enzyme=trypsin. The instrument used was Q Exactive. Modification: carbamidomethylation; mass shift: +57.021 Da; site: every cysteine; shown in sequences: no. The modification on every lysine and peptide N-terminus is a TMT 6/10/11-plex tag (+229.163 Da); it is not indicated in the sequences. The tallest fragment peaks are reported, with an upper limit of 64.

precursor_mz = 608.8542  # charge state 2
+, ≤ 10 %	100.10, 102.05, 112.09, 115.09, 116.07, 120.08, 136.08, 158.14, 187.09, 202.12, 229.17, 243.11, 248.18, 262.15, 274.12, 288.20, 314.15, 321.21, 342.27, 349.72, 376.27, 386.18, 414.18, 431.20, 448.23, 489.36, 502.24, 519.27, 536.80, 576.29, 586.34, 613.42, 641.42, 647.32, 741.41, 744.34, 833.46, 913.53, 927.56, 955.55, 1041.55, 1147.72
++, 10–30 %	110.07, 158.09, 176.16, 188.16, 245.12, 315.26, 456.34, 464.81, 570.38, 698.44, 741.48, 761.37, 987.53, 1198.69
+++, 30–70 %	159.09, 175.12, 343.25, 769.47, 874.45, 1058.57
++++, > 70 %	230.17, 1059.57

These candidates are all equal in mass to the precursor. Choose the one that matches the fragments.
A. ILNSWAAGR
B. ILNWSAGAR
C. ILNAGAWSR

C, sequence ILNAGAWSR.

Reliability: very strong
Fragment matches: imm. R-NH3 = 112.09; y1-NH3 = 158.09; imm. W = 159.09; y1 = 175.12; intact tag = 230.17; NAG internal = 243.11; y2-NH3 = 245.12; y2 = 262.15; WS internal = 274.12; NAGA internal = 314.15; a1 = 315.26; b1 = 343.25; AGAW internal = 386.18; y3-NH3 = 431.20; y3 = 448.23; b2 = 456.34; y4-NH3 = 502.24; y4 = 519.27; b3 = 570.38; y5 = 576.29; a4 = 613.42; b4 = 641.42; y6 = 647.32; b5 = 698.44; a6 = 741.48; y7-NH3 = 744.34; y7 = 761.37; b6 = 769.47; y8 = 874.45; a7 = 927.56; b7 = 955.55